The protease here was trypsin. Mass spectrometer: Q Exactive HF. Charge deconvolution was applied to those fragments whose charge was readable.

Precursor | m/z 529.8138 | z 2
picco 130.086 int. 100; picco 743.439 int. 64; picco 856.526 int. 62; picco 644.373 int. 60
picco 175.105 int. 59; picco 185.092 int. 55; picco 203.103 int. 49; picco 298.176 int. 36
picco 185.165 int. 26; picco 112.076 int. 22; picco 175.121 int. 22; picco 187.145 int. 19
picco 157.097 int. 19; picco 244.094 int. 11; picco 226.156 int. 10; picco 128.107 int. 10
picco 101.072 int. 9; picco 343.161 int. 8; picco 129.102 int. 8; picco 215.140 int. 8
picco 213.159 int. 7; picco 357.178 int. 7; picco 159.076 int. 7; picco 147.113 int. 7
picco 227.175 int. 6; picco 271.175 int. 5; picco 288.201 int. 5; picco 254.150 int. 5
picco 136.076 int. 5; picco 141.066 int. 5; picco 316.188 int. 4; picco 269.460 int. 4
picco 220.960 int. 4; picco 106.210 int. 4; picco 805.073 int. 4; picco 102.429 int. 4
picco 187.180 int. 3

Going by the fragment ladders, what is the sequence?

Charge 2+ and m/z 529.8138 put the neutral mass of the precursor at 1057.613 Da.

The y ions, taken from the C-terminus, build up from water plus a proton (19.018):
y1 175.121: +156.103 = R
y2 288.201: +113.080 = L/I
y? 644.373: +356.172 = an unread stretch
y? 743.439: +99.066 = V
y? 856.526: +113.087 = L/I
Remainder from the last y ion to MH+: 202.09 = a gap, perhaps A + M, or T + T

b series | from N-terminus | start H+ (1.007):
b2 203.103: +202.096 = a gap, perhaps A + M, or T + T
b3 316.188: +113.085 = L/I

Result: [gap 202.096]LV[gap 356.172]LR, incomplete where a mass is shown. Each L may be isoleucine.

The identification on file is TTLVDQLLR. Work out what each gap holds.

202.096: TT, 202.095 by calculation
356.172: DQL, 356.170 by calculation
The whole peptide comes to 1057.613 Da, against 1057.613 measured.

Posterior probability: 0.99
Fragment ions: [(743.439, "y6"), (856.526, "y7"), (644.373, "y5"), (175.105, "a2"), (185.092, "b2-H2O"), (203.103, "b2"), (298.176, "b3-H2O"), (185.165, "internal-LV-CO"), (175.121, "y1"), (187.145, "internal-TL-CO"), (244.094, "internal-DQ"), (101.072, "imm Q"), (343.161, "internal-VDQ"), (215.140, "internal-TL"), (213.159, "internal-LV"), (357.178, "internal-DQL"), (227.175, "internal-LL"), (271.175, "y2-NH3"), (288.201, "y2"), (316.188, "b3")]